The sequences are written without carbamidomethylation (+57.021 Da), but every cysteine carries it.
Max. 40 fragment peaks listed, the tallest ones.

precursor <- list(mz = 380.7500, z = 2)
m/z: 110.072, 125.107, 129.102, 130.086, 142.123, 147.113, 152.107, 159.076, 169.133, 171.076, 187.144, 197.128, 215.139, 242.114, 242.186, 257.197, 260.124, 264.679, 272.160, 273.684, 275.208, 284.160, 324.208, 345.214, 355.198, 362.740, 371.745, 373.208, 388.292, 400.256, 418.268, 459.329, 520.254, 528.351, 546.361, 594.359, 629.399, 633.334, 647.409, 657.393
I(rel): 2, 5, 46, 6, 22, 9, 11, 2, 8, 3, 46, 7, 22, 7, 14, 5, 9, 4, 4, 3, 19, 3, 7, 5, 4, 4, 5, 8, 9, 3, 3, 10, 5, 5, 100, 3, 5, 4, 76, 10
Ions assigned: 129.10 = y_1-H2O; 130.09 = y_1-NH3; 147.11 = y_1; 159.08 = SA internal; 187.14 = a_2; 197.13 = b_2-H2O; 215.14 = b_2; 242.11 = TSA-H2O internal; 242.19 = LK internal; 257.20 = y_2-H2O; 260.12 = TSA internal; 264.68 = y_5-H2O(2+); 272.16 = SAL internal; 273.68 = y_5(2+); 275.21 = y_2; 284.16 = b_3-H2O; 324.21 = y_6(2+); 345.21 = a_4; 355.20 = b_4-H2O; 371.75 = prec-H2O(2+); 373.21 = b_4; 388.29 = y_3; 400.26 = SALK internal; 459.33 = y_4; 528.35 = y_5-H2O; 546.36 = y_5; 629.40 = y_6-H2O; 647.41 = y_6
Match: LTSALKK [very high, 99%]
Formula: C34H65N9O10; Mass error: +0.0 ppm; Bond coverage: 6 of 6; Source protein: Interferon-induced protein with tetratricopeptide repeats 5 (IFIT5, Q13325); Order taken from the database: none

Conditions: Taxon: Homo sapiens. enzyme=trypsin. Ion dissociation was performed by HCD.